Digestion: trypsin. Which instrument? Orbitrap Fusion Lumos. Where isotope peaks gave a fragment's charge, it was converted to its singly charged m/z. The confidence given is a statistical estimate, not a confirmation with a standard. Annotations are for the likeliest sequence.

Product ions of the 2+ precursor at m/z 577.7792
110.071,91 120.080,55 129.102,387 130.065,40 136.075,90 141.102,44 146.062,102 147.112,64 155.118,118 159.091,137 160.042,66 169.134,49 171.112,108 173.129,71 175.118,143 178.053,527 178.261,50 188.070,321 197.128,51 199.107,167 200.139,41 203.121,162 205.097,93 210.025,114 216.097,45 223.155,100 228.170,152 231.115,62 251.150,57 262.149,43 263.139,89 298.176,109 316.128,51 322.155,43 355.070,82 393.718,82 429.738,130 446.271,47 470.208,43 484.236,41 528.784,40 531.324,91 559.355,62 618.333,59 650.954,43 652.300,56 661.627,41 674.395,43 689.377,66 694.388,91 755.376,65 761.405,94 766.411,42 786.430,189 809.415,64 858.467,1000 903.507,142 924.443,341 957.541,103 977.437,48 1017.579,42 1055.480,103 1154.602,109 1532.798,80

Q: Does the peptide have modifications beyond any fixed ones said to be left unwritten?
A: The answer is no.

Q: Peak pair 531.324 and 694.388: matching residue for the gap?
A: gap=163.064; residue=tyrosine (Y); residue mass=163.063

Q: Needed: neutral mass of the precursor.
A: 1153.544 Da, i.e. (m/z − 1.00728) × 2.

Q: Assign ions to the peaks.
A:
175.118  y1 +R
531.324  y5
694.388  y6 +Y
809.415  y7 +D
924.443  y8 +D
1055.480  y9 +M
231.115  b2 +VM
203.121  a2
136.075  Y immonium

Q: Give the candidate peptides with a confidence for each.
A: VMDDYSVIGR - 99%

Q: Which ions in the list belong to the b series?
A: b2.

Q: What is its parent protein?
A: Selenocysteine-specific elongation factor (Eefsec, Q9JHW4), residues 469 to 478.

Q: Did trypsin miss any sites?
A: No.

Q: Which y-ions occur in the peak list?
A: y1, y5, y6, y7, y8 and y9.